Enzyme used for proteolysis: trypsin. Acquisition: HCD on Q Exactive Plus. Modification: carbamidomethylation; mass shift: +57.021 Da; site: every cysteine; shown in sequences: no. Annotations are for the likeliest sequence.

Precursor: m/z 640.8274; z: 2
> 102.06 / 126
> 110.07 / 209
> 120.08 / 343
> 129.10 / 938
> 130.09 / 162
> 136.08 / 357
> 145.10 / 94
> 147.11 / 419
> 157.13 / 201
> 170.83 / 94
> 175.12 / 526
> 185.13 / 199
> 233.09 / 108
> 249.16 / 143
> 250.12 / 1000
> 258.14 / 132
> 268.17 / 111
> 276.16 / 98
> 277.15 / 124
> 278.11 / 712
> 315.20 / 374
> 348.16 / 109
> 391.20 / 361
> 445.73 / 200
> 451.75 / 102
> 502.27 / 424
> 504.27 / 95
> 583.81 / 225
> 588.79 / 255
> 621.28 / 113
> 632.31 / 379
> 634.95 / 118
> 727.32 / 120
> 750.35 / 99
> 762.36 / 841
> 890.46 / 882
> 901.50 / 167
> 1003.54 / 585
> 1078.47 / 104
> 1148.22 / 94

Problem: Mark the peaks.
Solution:
- 102.06: E immonium
- 136.08: Y immonium
- 175.12: y1+
- 249.16: internal YI-CO
- 250.12: a2+
- 258.14: internal KE
- 277.15: internal YI
- 278.11: b2+
- 391.20: b3+
- 445.73: y7++
- 502.27: y8++
- 504.27: y4+
- 583.81: y9++
- 632.31: parent-NH3++
- 762.36: y6+
- 890.46: y7+
- 1003.54: y8+

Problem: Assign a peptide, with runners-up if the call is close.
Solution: NYIKEETLDR, probability 0.99

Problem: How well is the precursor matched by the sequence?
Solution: Calculation gives m/z 640.8277, hence an error of -0.5 ppm.

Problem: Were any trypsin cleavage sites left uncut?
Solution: Total missed: 1 (after K4).